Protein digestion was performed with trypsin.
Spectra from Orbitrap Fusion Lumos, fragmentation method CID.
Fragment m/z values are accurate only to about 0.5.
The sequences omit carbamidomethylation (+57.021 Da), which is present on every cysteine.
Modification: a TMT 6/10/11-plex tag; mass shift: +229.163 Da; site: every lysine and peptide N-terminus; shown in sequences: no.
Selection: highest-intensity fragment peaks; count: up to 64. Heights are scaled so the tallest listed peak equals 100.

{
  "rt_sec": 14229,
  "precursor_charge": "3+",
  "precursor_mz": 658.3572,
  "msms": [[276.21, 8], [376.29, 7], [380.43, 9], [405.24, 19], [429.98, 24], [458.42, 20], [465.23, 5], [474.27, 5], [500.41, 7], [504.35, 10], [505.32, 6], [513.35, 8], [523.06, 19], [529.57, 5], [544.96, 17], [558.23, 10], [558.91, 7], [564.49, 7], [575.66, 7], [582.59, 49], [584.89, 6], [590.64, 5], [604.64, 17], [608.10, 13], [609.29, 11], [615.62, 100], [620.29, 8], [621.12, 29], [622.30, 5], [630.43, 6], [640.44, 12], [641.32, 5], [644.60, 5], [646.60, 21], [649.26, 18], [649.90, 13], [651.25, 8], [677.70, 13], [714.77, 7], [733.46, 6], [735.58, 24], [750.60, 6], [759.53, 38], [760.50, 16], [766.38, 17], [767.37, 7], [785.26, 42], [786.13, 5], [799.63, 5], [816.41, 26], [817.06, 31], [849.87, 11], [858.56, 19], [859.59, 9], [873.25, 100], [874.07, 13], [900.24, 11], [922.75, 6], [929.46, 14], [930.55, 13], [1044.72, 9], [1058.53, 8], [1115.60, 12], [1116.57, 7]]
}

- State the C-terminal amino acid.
  Residue: arginine (R).

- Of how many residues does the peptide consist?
  Length: 15 residues.

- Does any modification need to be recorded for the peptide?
  No, there is none to report.

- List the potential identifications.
  LVAFVVGEYDFVETR - 0.99

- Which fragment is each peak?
  m/z 785.26: b12++
m/z 759.53: b5+
m/z 816.41: y14++
m/z 429.98: b6++
m/z 735.58: b11++
m/z 458.42: b7++
m/z 405.24: y3+
m/z 858.56: b6+
m/z 523.06: b8++
m/z 766.38: y6+
m/z 604.64: b9++
m/z 760.50: b5+ iso1
m/z 929.46: y7+
m/z 608.10: y10++
m/z 1115.60: y9+
m/z 900.24: b14++
m/z 504.35: y4+
m/z 558.23: y9++
m/z 859.59: b6+ iso1
m/z 1044.72: b8+
m/z 380.43: b5++
m/z 513.35: b3+
m/z 651.25: y5+
m/z 276.21: y2+
m/z 1058.53: y8+
m/z 767.37: y6+ iso1
m/z 1116.57: y9+ iso1
m/z 465.23: y7++

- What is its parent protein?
  Aminopeptidase (Npepps, F1M9V7), residues 246 to 260.

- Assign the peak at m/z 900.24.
  Identity of m/z 900.24: b14++ - the first 14 residues (LVAFVVGEYDFVET), charge 2+.

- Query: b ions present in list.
  b3, b5, b6, b7, b8, b9, b11, b12 and b14.

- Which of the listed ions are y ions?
  y2, y3, y4, y5, y6, y7, y8, y9, y10 and y14.